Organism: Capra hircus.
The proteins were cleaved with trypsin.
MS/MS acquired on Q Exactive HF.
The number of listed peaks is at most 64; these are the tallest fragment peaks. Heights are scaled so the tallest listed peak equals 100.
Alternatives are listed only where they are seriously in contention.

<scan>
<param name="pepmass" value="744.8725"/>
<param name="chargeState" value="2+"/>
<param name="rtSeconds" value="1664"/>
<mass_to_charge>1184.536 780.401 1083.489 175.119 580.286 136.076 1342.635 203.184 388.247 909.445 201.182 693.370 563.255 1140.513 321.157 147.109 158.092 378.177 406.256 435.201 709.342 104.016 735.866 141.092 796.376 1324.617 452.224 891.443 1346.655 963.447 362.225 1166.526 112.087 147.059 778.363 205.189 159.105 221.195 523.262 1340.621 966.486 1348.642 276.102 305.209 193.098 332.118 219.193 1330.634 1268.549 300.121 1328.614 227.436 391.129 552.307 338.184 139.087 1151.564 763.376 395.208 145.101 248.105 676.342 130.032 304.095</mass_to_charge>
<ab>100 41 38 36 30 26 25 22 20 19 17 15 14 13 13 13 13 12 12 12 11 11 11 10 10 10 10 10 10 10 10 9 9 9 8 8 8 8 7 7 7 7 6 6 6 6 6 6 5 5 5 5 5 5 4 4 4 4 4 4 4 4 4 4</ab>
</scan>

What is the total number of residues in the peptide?
It has 11 residues.

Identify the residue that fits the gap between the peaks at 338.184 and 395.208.
Between the peaks lies a gap of 57.024, matching glycine (G), for which the residue mass is 57.021.

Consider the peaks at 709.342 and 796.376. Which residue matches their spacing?
Spacing 87.034 -> serine (S), residue mass 87.032.

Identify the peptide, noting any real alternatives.
[iTRAQ8plex]-TC[Propionamide]ESLGAGGYR (confidence 90%)

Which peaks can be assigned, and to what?
y1+ at 175.119, y2+ at 338.184, y3+ at 395.208, y4+ at 452.224, y5+ at 523.262, y6+ at 580.286, y7+ at 693.370, y8+ at 780.401, y9+ at 909.445, y10+ at 1083.489, b1+ at 406.256, b3+ at 709.342, b4+ at 796.376, b6+ at 966.486, b9+ at 1151.564, y1-NH3+ at 158.092, y2-NH3+ at 321.157, y3-NH3+ at 378.177, y4-NH3+ at 435.201, y6-NH3+ at 563.255, y7-NH3+ at 676.342, y8-NH3+ at 763.376, b4-H2O+ at 778.363, b5-H2O+ at 891.443, a2+ at 552.307, prec-H2O++ at 735.866, internal-C[Propionamide]E-CO at 276.102, internal-C[Propionamide]E at 304.095, internal-C[Propionamide]ES at 391.129, imm R-NH3 at 112.087, imm Y at 136.076

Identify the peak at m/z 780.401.
It is y8+ at m/z 780.401: the last 8 residues (SLGAGGYR), charge 1+.

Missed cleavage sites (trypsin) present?
Missed sites: 0.

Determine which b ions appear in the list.
b1, b3, b4, b6 and b9.

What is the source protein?
Basement membrane-specific heparan sulfate proteoglycan core protein (A0A8C2SDJ3), residues 1627 to 1637; number of other genes with the same peptide: 1.